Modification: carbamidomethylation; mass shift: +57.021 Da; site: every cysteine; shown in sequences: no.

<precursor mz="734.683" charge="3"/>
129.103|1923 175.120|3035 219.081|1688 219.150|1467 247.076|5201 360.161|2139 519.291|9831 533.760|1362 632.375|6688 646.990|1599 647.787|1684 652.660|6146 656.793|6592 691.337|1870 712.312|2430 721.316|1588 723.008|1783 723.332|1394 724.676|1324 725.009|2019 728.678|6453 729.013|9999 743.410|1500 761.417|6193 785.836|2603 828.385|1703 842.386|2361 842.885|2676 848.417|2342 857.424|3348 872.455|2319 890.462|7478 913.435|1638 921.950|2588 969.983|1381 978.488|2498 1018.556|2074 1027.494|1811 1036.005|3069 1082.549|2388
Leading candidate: MDLESQIESLKEELGSLSR plus a calcium ion in place of two protons (+37.947 Da), site not determined [90%]
Taxon: Homo sapiens
Measured neutral mass: 2201.027 Da
Fragment annotation: y1+ (175.12); a2+ (219.08); b2+ (247.08); b3+ (360.16); y5+ (519.29); y6+ (632.38); b11-H2O++ (647.79); y17+++ (652.66); b11++ (656.79); b12-H2O++ (712.31); b12++ (721.32); prec-H2O+++ (728.68); prec-NH3+++ (729.01); y7-H2O+ (743.41); y7+ (761.42); b13++ (785.84); b14++ (842.39); b14++ 13C (842.89); y15-H2O++ (848.42); y15++ (857.42); y8-H2O+ (872.46); y8+ (890.46); y16-NH3++ (913.44); y16++ (921.95); y17-NH3++ (969.98); y17++ (978.49); y9+ (1018.56); y18-NH3++ (1027.49); y18++ (1036.01)

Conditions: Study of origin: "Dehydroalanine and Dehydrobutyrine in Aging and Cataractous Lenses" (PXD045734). The sample derives from Homo sapiens. Conditions of this sample: material: lens fiber cells; extract: urea-insoluble fraction; lens region: outer nucleus. Peptides were generated by digestion with trypsin. The measurements used Q Exactive as the mass spectrometer and HCD for fragmentation.